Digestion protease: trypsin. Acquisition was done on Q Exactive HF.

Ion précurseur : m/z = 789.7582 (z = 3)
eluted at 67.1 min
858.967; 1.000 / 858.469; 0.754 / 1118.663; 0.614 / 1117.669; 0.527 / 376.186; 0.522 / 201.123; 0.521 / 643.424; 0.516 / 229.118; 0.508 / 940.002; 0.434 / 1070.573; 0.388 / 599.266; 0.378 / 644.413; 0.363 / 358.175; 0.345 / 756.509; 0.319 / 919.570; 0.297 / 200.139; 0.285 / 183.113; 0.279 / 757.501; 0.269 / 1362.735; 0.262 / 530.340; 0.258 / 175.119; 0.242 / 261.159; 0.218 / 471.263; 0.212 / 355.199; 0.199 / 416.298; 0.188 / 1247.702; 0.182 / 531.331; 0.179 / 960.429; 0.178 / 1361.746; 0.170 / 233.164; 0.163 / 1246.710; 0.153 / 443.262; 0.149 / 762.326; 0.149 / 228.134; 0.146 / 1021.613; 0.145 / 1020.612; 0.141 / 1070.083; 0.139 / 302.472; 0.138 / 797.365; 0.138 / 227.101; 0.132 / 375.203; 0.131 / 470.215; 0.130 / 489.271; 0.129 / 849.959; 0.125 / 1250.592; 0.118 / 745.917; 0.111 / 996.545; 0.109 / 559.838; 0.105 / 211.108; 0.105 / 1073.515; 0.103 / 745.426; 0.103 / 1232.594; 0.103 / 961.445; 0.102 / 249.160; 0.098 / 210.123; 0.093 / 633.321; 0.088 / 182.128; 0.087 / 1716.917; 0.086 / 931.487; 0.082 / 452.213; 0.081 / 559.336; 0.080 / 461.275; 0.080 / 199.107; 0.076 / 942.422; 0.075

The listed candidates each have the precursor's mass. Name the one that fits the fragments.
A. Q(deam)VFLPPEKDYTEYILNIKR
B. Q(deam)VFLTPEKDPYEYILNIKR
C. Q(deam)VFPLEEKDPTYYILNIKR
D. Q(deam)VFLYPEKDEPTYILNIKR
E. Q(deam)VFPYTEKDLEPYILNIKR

Answer: D
Matched b and y ions by option: 12 for A, 12 for B, 10 for C, 20 for D and 10 for E.

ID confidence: probable
Interpreted peaks: {"y1": 175.12, "y3": 416.30, "y4": 530.34, "y5": 643.42, "y6": 756.51, "y7": 919.57, "y8": 1020.61, "y9": 1117.67, "y9++": 559.34, "y10": 1246.71, "y11": 1361.75, "y12++": 745.43, "y14++": 858.47, "y15++": 940.00, "y16++": 996.55, "y17++": 1070.08, "b2": 229.12, "b3": 376.19, "b4": 489.27, "b10": 1250.59, "y3-NH3++": 200.14, "y14-NH3++": 849.96, "y15-NH3++": 931.49, "b2-H2O": 211.11, "b3-H2O": 358.18, "b4-H2O": 471.26, "a2": 201.12, "a4": 461.28, "internal PT": 199.11, "internal PE": 227.10, "internal LN": 228.13, "internal FL-CO": 233.16, "internal FL": 261.16, "internal PEK": 355.20, "internal PEKDE": 599.27, "y9++ isotope": 559.84, "y14++ isotope": 858.97, "y8 isotope": 1021.61, "y9 isotope": 1118.66}